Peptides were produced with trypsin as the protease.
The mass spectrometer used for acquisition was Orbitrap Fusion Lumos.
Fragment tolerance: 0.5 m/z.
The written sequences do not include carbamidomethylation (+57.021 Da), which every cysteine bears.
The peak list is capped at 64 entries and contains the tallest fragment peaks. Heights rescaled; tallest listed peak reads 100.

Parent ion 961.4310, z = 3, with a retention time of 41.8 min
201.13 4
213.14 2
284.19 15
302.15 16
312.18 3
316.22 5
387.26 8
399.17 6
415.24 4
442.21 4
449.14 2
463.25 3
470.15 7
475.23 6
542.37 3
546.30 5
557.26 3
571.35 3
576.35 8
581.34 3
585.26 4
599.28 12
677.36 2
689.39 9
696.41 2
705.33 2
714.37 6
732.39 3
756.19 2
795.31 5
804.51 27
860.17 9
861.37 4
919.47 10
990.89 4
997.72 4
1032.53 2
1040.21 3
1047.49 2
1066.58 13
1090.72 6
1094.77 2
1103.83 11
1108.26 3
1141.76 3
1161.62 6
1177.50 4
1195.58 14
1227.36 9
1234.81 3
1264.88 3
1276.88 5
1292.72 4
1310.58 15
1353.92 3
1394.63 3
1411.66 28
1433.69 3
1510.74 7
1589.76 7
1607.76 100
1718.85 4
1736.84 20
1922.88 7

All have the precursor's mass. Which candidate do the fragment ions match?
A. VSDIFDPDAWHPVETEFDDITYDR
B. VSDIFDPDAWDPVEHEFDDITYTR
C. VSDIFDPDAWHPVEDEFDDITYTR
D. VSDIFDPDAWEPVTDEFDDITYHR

D: VSDIFDPDAWEPVTDEFDDITYHR.

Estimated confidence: almost certain, 99%
Identified fragments: 312.18 (y(2)), 475.23 (y(3)), 576.35 (y(4)), 689.39 (y(5)), 919.47 (y(7)), 1066.58 (y(8)), 1195.58 (y(9)), 1310.58 (y(10)), 1411.66 (y(11)), 1510.74 (y(12)), 1607.76 (y(13)), 1736.84 (y(14)), 1922.88 (y(15)), 997.72 (y(16)²⁺), 1103.83 (y(18)²⁺), 1234.81 (y(20)²⁺), 302.15 (b(3)), 415.24 (b(4)), 677.36 (b(6)), 1040.21 (b(18)²⁺), 1177.50 (y(9)-H2O), 1394.63 (y(11)-NH3), 1589.76 (y(13)-H2O), 1718.85 (y(14)-H2O), 860.17 (y(14)-H2O²⁺), 284.19 (b(3)-H2O), 387.26 (a(4)), 804.51 (y(6) or y(13)²⁺)